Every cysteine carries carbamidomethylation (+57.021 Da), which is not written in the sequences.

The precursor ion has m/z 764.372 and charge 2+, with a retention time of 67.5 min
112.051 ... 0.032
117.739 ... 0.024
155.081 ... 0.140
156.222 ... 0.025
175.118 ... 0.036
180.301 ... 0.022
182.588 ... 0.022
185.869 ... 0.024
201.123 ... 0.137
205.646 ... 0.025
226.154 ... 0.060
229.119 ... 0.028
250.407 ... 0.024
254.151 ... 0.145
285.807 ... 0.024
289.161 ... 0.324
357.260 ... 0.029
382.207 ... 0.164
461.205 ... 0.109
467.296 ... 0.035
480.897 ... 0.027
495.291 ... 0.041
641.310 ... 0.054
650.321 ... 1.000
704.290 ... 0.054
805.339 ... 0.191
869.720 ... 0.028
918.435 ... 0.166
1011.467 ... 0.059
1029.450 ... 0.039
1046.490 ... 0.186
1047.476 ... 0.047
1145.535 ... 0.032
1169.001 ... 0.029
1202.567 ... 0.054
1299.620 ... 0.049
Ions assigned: 175.118 [y(1)]; 289.161 [y(2)]; 461.205 [y(4)]; 704.290 [y(6)]; 805.339 [y(7)]; 918.435 [y(8)]; 1046.490 [y(9)]; 1145.535 [y(10)]; 1202.567 [y(11)]; 1299.620 [y(12)]; 650.321 [y(12) 2+]; 229.119 [b(2)]; 1029.450 [y(9)-NH3]; 641.310 [y(12)-H2O 2+]; 201.123 [a(2)]; 155.081 [PG internal]; 254.151 [VPG internal]; 382.207 [PGVQ internal]; 495.291 [PGVQL internal]
Match: EVPGVQLTNEGDNR - 0.99
Theoretical neutral mass: 1526.7325 Da
Share of listed intensity explained: 85%
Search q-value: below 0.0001
Species: Escherichia coli
Residues whose order the peaks leave open: E1-V2, N9-E10, G11-D12

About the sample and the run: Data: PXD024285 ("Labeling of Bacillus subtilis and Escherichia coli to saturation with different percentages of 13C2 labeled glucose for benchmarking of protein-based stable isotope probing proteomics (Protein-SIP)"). The study's record names Escherichia coli and Bacillus subtilis subsp. subtilis 6051-HGW. Recorded for this sample: strain: K12; material: cells; medium: M9 minimal medium with glucose; treatment: glucose-2-13C labeling; dose: 0% 13C2 glucose (natural abundance). The proteins were cleaved with trypsin. Instrument: Q Exactive Plus; fragmentation: HCD.